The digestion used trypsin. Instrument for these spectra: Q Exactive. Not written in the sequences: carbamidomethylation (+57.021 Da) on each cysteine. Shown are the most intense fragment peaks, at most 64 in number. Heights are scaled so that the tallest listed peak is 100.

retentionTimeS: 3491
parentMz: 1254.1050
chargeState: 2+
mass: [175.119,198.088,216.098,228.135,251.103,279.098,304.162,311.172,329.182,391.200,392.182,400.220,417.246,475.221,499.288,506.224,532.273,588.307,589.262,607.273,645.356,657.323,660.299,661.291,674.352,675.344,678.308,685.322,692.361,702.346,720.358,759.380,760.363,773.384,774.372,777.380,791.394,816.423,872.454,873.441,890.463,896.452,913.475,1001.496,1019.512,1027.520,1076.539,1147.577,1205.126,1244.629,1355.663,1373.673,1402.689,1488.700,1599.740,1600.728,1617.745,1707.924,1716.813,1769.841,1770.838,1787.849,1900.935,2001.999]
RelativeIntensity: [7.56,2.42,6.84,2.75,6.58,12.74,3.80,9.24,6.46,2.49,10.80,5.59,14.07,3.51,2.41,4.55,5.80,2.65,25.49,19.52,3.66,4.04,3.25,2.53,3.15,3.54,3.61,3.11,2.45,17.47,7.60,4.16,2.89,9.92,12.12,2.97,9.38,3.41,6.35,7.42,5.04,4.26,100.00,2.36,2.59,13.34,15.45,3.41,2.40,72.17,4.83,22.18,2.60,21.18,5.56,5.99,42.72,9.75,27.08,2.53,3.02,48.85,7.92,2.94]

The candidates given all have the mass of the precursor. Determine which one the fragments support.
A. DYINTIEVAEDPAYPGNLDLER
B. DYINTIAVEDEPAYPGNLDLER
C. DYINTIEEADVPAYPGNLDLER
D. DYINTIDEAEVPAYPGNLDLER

B

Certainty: firm
Peaks accounted for: y1 at 175.119, NT-H2O internal at 198.088, NT internal at 216.098, IN internal at 228.135, a2 at 251.103, b2 at 279.098, y2 at 304.162, INT-H2O internal at 311.172, INT internal at 329.182, YIN internal at 391.200, b3 at 392.182, y3-NH3 at 400.220, y3 at 417.246, b4 at 506.224, y4 at 532.273, b5-H2O at 589.262, b5 at 607.273, y5 at 645.356, a6 at 692.361, b6-H2O at 702.346, b6 at 720.358, b7-H2O at 773.384, b7-NH3 at 774.372, b7 at 791.394, y7 at 816.423, b8-H2O at 872.454, b8-NH3 at 873.441, b8 at 890.463, y8-NH3 at 896.452, y8 at 913.475, y18^2 at 1001.496, b9 at 1019.512, y9 at 1076.539, y10 at 1147.577, y11 at 1244.629, y12-H2O at 1355.663, y12 at 1373.673, y13 at 1488.700, y14-H2O at 1599.740, y14-NH3 at 1600.728, y14 at 1617.745, y15 at 1716.813, y16-H2O at 1769.841, y16-H2O iso1 at 1770.838, y16 at 1787.849, y17 at 1900.935